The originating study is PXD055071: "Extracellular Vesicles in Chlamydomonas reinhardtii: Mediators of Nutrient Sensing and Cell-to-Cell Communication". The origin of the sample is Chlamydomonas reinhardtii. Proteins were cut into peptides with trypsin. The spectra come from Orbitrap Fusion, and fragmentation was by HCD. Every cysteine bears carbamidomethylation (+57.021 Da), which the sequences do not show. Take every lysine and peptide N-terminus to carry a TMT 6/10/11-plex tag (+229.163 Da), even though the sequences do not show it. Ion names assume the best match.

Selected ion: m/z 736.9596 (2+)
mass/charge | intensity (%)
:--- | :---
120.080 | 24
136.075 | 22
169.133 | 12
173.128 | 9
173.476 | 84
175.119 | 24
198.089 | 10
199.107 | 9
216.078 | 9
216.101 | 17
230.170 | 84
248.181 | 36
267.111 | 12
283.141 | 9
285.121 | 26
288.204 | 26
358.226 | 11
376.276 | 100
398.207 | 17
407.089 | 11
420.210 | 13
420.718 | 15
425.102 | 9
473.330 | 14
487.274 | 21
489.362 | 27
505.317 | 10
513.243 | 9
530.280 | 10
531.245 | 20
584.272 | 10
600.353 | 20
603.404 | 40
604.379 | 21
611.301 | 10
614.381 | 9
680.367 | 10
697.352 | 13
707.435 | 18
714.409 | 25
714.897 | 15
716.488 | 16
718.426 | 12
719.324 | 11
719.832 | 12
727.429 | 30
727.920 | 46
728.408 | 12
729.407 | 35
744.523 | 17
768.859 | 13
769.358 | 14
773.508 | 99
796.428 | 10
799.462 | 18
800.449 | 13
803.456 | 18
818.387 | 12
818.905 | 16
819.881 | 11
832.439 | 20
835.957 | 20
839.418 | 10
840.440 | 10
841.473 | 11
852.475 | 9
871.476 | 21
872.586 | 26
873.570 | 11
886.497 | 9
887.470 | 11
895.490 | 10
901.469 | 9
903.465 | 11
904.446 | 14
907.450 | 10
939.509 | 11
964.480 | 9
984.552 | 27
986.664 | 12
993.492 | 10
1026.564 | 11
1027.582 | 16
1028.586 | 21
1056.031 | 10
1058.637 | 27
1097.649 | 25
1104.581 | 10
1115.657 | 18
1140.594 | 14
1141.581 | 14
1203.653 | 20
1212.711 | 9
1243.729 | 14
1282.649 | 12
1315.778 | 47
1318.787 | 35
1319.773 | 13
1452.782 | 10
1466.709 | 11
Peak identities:
m/z 376.276: y1 +K
m/z 489.362: y2 +L
m/z 744.523: y5 +AAL
m/z 873.570: y6 +E
m/z 986.664: y7 +L
m/z 358.226: b2 +GA
m/z 487.274: b3 +E
m/z 600.353: b4 +L
m/z 729.407: b5 +E
m/z 800.449: b6 +A
m/z 871.476: b7 +A
m/z 984.552: b8 +L
m/z 1097.649: b9 +L
m/z 230.170: whole tag
Peptide: GAELEAALLK
Confidence: 99%
Other candidates: none found
Molecular formula: C61[13C]8H119N13[15N]2O19 | Theoretical neutral mass: 1471.9016 Da | Mass error: +2.1 ppm | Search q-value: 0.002 | Measured neutral mass: 1471.905 Da | Residues the ladder does not order: G1-A2